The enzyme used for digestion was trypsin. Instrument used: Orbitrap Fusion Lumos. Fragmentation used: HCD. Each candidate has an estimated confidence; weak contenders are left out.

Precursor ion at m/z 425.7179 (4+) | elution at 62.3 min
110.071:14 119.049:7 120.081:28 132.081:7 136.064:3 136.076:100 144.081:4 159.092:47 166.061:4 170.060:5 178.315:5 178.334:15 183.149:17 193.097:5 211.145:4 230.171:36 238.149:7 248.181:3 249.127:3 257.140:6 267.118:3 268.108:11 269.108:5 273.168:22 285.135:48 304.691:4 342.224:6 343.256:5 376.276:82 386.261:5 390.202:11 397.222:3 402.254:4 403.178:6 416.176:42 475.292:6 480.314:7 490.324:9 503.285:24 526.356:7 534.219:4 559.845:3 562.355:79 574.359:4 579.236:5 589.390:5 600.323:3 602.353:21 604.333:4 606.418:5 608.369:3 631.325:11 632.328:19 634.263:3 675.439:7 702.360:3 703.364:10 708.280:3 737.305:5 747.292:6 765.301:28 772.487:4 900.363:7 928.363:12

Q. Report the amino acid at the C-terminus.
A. Lysine, K.

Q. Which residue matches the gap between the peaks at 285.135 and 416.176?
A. The match is methionine (M): gap 131.041, residue mass 131.040.

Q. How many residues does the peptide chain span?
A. 11 residues.

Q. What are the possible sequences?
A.
  FHMYEGYPLWK[+229.1629] | secure, 99%

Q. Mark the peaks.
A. [(110.07, "Imm-H"), (120.08, "Imm-F"), (136.08, "Imm-Y"), (159.09, "Imm-W"), (183.15, "internal PL-CO"), (211.15, "internal PL"), (230.17, "cleaved tag"), (257.14, "a2"), (269.11, "internal HM"), (273.17, "y2-NH3 2+"), (285.14, "b2"), (376.28, "y1"), (397.22, "internal PLW"), (416.18, "b3"), (562.36, "y2"), (579.24, "b4"), (675.44, "y3"), (708.28, "b5"), (737.31, "a6"), (747.29, "b6-H2O"), (765.30, "b6"), (772.49, "y4"), (928.36, "b7")]

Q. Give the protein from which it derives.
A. Purine nucleoside phosphorylase (PNP, P00491), residues 85 to 95.